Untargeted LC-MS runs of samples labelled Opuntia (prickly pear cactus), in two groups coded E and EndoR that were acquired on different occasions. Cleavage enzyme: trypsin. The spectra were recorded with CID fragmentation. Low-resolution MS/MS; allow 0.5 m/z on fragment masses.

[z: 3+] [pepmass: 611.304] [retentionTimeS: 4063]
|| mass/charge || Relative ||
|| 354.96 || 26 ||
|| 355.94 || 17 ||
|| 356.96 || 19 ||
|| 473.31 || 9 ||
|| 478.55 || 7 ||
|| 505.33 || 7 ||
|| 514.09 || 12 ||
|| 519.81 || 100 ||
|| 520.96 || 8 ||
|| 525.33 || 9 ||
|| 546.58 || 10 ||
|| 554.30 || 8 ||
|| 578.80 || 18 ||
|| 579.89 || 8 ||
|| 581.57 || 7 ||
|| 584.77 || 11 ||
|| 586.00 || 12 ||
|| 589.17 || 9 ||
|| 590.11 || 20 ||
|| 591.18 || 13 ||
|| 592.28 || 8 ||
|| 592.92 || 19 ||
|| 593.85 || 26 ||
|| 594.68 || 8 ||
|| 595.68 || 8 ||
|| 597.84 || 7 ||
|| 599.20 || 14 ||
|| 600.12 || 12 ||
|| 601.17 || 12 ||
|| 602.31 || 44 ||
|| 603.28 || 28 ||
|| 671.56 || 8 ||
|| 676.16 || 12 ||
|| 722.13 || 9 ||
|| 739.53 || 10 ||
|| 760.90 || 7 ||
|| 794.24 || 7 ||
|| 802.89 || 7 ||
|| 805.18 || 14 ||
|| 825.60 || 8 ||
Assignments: b(9)++ at 478.55 | b(10)++ at 514.09 | b(11)++ at 578.80 | b(12)++ at 671.56 | y(5)+ at 676.16 | b(13)++ at 722.13 | y(14)-H2O++ at 794.24 | y(6)+ at 805.18
Proposed peptide: ILEEDLADGAEWTLEK - 90%
Mods: none
Theoretical neutral mass: 1830.8887 Da
Matched intensity: 15%
Bonds covered: 5 of 15
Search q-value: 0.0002